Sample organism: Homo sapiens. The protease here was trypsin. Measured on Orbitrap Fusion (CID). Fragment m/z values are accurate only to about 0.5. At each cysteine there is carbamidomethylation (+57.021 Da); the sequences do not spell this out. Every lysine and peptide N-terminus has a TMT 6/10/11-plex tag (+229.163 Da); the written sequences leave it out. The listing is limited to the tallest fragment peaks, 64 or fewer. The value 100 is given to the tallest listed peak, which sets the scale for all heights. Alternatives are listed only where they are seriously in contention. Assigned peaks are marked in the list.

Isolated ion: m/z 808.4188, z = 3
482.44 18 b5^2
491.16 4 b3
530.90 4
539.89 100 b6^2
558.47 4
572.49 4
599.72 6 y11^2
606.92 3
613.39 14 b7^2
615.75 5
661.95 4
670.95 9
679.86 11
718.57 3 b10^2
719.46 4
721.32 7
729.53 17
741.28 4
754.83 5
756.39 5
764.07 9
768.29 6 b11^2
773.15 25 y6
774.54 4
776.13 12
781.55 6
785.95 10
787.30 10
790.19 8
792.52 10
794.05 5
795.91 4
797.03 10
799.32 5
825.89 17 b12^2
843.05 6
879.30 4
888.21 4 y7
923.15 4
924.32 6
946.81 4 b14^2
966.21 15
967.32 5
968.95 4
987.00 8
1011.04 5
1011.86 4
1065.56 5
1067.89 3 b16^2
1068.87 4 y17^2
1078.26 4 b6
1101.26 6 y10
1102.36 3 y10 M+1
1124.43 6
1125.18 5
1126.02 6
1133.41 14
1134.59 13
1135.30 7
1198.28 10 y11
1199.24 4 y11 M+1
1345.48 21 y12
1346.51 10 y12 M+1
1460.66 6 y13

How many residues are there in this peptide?
Peptide length = 18 residues.

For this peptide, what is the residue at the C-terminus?
Arginine (R)

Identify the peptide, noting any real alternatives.
GFGKDDFPGGVDNQELNR, 99%

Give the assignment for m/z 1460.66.
The annotation at m/z 1460.66 is y13, which stands for the last 13 residues (DFPGGVDNQELNR), charge 1+.

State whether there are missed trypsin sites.
1 (after K4).